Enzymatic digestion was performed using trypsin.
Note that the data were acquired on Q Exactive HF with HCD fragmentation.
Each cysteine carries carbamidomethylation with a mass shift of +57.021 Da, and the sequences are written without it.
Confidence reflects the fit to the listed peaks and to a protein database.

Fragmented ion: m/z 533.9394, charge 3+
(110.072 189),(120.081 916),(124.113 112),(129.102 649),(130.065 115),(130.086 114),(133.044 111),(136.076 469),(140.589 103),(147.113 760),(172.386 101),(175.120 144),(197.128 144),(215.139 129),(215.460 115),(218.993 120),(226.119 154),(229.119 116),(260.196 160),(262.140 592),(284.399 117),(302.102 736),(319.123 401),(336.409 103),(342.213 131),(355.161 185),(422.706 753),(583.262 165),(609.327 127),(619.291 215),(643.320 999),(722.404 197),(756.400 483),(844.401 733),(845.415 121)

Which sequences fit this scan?
* KNVWDIPQELDDK | 99%

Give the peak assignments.
y(1): 147.113
y(2): 262.140
y(5): 619.291
y(7): 844.401
y(7) 2+: 422.706
b(3): 342.213
b(5): 643.320
b(6): 756.400
y(1)-H2O: 129.102
y(1)-NH3: 130.086
b(2)-NH3: 226.119
internal-DI: 229.119
internal-PQE: 355.161

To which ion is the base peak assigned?
You are looking at b(5) at m/z 643.320, which corresponds to the first 5 residues (KNVWD), charge 1+.

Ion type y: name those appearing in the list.
y1, y2, y5 and y7.